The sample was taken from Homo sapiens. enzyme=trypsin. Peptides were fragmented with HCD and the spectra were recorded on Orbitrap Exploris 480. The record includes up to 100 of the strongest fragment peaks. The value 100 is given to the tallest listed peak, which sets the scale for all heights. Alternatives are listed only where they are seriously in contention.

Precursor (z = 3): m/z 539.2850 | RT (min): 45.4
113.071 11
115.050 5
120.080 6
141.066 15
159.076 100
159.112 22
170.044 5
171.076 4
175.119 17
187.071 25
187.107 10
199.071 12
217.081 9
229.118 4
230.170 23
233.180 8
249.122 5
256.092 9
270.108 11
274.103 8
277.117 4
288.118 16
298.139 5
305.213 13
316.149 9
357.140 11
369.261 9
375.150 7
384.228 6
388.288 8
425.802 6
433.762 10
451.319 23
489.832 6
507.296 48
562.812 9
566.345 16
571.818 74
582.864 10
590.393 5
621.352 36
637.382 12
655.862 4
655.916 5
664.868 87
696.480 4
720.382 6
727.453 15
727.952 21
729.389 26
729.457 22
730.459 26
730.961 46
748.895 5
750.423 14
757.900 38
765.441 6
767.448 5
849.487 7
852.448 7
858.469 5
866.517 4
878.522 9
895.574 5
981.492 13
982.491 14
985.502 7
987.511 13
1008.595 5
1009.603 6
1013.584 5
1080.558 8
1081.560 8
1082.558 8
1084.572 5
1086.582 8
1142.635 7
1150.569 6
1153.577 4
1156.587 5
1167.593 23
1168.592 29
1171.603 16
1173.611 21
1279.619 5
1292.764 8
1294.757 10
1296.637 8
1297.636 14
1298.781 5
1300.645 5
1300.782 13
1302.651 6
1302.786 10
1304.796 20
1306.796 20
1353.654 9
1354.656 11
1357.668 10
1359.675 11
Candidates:
1) TGESVEFVC[Carbamidomethyl]K[TMTpro]R | 99%
Modifications: carbamidomethylation on C9 and a TMTpro tag on K10
Chemical formula: C63[13C]7H115N17[15N]2O22S
Monoisotopic mass: 1614.8360 Da
Share of listed intensity explained: 51%
Taxon: Homo sapiens
Order not fixed by the main ion series: C9-K10
Peak annotations: 120.080: imm F | 141.066: b2-18 | 159.076: b2 | 159.112: int. SV-28 | 175.119: y1 | 187.071: int. GE | 187.107: int. SV | 199.071: int. ES-18 | 217.081: int. ES | 229.118: int. VE | 249.122: int. EF-28 | 256.092: int. GES-18 | 270.108: b3-18 | 274.103: int. GES | 277.117: int. EF | 288.118: b3 | 298.139: int. ESV-18 | 305.213: cleaved tag | 316.149: int. ESV | 357.140: b4-18 | 375.150: b4 | 384.228: y3(2+) | 433.762: y4(2+) | 507.296: y5(2+) | 562.812: y6-18(2+) | 571.818: y6(2+) | 590.393: y2-17 | 621.352: y7(2+) | 655.862: y8-18(2+) | 664.868: y8(2+) | 720.382: y9-18(2+) | 729.389: y9(2+) | 748.895: y10-18(2+) | 750.423: y3-17 | 757.900: y10(2+) | 767.448: y3 | 849.487: y4-17 | 866.517: y4 | 1013.584: y5 | 1142.635: y6